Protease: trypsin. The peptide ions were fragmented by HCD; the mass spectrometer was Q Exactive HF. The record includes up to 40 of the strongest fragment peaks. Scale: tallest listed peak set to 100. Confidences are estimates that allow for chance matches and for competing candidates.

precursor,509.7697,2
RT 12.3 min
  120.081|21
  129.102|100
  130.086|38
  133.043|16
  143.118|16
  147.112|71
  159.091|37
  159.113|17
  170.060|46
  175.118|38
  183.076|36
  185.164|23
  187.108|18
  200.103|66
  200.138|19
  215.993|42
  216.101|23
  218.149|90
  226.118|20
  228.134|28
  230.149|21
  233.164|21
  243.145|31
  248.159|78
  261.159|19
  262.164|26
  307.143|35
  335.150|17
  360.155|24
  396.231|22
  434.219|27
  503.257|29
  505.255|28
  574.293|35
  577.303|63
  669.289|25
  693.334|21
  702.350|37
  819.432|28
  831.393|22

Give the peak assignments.
m/z 120.081: imm F
m/z 129.102: y(1)-H2O
m/z 130.086: y(1)-NH3
m/z 147.112: y(1)
m/z 183.076: b(2)-NH3
m/z 200.103: b(2)
m/z 200.138: y(2)-H2O
m/z 218.149: y(2)
m/z 360.155: int PFD
m/z 819.432: y(7)

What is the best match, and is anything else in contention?
AQNKPFDAK
Chance of being right: 0.99
Close rivals: none close